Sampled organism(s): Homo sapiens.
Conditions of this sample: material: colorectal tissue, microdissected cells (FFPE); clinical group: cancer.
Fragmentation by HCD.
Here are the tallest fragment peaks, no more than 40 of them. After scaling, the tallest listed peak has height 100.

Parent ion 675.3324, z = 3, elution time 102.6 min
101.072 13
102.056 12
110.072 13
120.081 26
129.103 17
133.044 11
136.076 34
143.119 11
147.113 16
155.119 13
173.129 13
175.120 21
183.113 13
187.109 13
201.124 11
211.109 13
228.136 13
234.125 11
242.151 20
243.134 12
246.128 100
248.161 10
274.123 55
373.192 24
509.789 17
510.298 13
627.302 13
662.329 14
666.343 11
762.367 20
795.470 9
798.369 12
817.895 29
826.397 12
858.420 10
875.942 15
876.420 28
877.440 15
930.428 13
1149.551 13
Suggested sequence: C(cam)LVQSSSLSNAHIDYTTK
Probability: 90%
Modifications: carbamidomethylation on C1
Formula: C85H138N24O31S
Calculated monoisotopic mass: 2022.9681 Da
Bond coverage: 8 of 17
Taxon: Homo sapiens
Precursor neutral mass: 2022.975 Da
Order not shown by the fragments: C1-L2, S5-L8, S9-A11, H12-I13, D14-T16
Ion assignments:
101.072,immonium Q
110.072,immonium H
129.103,y1-18
133.044,a1
136.076,immonium Y
147.113,y1
173.129,internal SL-28
183.113,internal SL-18
201.124,internal SL
228.136,internal VQ
246.128,a2
248.161,y2
274.123,b2
373.192,b3
627.302,y5
666.343,y12-18(2+)
762.367,y14(2+)
817.895,y15-17(2+)
826.397,y15(2+)
875.942,y16(2+)
877.440,y7
930.428,b17-18(2+)
1149.551,y10